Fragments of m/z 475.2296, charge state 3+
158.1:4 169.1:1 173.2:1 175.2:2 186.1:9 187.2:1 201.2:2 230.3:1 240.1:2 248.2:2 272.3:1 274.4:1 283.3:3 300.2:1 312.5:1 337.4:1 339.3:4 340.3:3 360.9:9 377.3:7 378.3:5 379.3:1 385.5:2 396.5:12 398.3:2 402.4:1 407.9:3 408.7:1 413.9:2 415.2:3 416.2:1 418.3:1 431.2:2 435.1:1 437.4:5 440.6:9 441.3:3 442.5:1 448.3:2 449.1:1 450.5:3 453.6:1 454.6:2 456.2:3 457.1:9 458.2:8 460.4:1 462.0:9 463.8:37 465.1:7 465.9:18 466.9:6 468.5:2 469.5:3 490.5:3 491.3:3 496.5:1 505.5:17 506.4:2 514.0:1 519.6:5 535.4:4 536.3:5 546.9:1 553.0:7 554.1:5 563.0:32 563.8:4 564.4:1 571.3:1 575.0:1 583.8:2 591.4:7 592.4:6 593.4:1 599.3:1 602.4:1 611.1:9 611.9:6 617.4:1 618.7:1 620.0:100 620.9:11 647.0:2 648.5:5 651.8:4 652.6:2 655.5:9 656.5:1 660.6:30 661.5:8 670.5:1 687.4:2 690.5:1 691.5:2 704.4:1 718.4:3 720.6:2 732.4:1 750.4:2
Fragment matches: y6(2+) = 360.9, y7(2+) = 396.5, y8(2+) = 462.0, y9(2+) = 505.5, y10(2+) = 563.0, y11(2+) = 620.0, y12(2+) = 655.5, b2 = 186.1, b4 = 415.2
First choice: NANDSMAPTHPIR
Assignment confidence: 0.99
Competing matches: nothing close
Modifications: none
Chemical formula: C58H94N20O20S
Precursor mass error: -0.3 ppm
Bonds covered: 7 of 12
Precursor neutral mass: 1422.667 Da
Order not shown by the fragments: P8-R13

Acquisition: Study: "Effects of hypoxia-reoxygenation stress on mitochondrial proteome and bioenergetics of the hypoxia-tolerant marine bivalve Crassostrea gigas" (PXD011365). Organism of origin: Magallana gigas. Recorded for this sample: material: gill mitochondria; extract: phosphoprotein-enriched mitochondrial proteins. Enzymatic digestion was performed using trypsin. MS2 resolution: low (0.5 m/z tolerance).